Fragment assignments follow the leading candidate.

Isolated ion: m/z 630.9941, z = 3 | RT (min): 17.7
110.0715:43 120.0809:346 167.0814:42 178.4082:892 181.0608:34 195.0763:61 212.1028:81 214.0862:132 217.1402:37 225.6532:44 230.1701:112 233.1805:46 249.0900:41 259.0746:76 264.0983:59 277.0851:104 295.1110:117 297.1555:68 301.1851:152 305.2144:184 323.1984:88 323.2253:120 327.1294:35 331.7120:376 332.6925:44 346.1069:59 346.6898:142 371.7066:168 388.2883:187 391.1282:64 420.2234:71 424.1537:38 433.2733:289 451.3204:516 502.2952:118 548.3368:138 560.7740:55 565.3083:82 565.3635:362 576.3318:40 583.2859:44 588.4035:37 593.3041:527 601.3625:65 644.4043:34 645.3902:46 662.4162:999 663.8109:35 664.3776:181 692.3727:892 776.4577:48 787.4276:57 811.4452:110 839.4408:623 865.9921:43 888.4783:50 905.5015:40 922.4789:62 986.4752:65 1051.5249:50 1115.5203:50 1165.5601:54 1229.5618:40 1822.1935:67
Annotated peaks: y(1) +K(tmtpro) 451.3204, y(2) +N 565.3635, y(3) +P 662.4162, y(3)^2+ 331.7120, y(4) +N 776.4577, y(5) +E 905.5015, b(1) +(tmtpro)-Q 433.2733, b(2) +C(cam) 593.3041, b(3) +V 692.3727, b(4) +F 839.4408, b(5) +M(ox) 986.4752, b(6) +E 1115.5203, b(7) +N 1229.5618, y(2)-NH3 548.3368, y(3)-H2O 644.4043, y(3)-NH3 645.3902, y(3)-NH3^2+ 323.1984, y(5)-NH3 888.4783, b(5)-CH4SO 922.4789, b(6)-CH4SO 1051.5249, b(7)-CH4SO 1165.5601, a(2) 565.3083, a(3) 664.3776, a(4) 811.4452, internal NP 212.1028, internal M(ox)E-CO 249.0900, internal M(ox)E-H2O 259.0746, internal M(ox)E 277.0851, internal FM(ox) 295.1110, internal M(ox)EN 391.1282, internal FM(ox)E 424.1537, immonium F 120.0809, cleaved tag 305.2144
Match: (tmtpro)-QC(cam)VFM(ox)ENPNK(tmtpro) (99%)
Calculated monoisotopic mass: 1889.9625 Da; Error: -1.1 ppm; Intensity explained: 69%; Backbone bonds with an ion: 9 of 9; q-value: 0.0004; Species: Homo sapiens

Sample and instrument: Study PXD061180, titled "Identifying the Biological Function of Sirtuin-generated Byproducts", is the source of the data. The sample was obtained from Homo sapiens. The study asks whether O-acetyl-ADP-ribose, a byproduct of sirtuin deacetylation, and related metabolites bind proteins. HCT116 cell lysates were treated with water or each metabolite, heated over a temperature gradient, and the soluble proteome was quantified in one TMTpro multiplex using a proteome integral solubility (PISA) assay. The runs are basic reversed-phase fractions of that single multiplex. Sample details: strain: HCT116; material: cell lysate; extract: soluble fraction after 48-58 °C heat gradient; multiplexed treatments: water control, O-acetyl-ADP-ribose, ADP-ribose, nicotinamide, NAD, AMP (1 mM each). The peptides result from digestion with trypsin. Mass spectrometer Orbitrap Fusion Lumos, fragmentation HCD.